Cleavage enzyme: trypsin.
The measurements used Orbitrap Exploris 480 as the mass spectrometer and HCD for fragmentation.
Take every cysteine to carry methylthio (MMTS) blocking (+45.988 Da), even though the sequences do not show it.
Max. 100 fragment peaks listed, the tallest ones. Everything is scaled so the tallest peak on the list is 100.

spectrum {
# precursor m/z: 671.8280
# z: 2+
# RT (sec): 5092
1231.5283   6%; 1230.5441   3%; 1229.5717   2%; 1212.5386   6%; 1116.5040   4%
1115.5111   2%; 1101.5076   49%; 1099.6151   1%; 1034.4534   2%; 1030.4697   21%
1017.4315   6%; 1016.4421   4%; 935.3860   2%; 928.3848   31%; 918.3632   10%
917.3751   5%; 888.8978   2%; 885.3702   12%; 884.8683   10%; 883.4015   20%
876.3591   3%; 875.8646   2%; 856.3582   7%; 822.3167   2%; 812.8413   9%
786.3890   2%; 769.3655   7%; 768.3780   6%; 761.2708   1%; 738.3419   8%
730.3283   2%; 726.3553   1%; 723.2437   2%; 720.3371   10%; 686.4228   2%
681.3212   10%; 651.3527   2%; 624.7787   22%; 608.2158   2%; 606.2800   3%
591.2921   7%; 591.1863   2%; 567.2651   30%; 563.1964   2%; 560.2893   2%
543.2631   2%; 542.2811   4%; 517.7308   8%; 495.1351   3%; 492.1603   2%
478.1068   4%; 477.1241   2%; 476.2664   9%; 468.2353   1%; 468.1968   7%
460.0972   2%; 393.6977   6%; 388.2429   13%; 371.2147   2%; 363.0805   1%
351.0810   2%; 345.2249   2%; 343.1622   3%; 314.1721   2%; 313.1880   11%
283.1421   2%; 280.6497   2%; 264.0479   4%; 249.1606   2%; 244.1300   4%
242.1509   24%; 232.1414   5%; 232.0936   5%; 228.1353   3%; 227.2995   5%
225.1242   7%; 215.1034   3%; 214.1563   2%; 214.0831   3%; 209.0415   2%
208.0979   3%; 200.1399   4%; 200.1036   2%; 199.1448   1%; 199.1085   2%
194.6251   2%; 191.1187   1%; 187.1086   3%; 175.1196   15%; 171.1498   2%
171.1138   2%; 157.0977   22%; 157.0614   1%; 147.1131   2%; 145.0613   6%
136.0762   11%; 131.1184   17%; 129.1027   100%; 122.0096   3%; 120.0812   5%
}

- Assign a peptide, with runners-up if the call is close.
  {"LQAFYEDMIGR": "confident"}

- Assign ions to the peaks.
  imm(F): 120.0812
imm(Y): 136.0762
y1: 175.1196
a2: 214.1563
b2-NH3: 225.1242
y2: 232.1414
b2: 242.1509
b3: 313.1880
y3: 345.2249
y4: 476.2664
y5: 591.2921
y10-H2O²⁺: 606.2800
y6: 720.3371
y7: 883.4015
y8: 1030.4697
y9: 1101.5076
y10-NH3: 1212.5386
y10: 1229.5717

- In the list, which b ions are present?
  b2 and b3.

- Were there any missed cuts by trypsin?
  None were missed.

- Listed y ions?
  y1, y2, y3, y4, y5, y6, y7, y8, y9 and y10.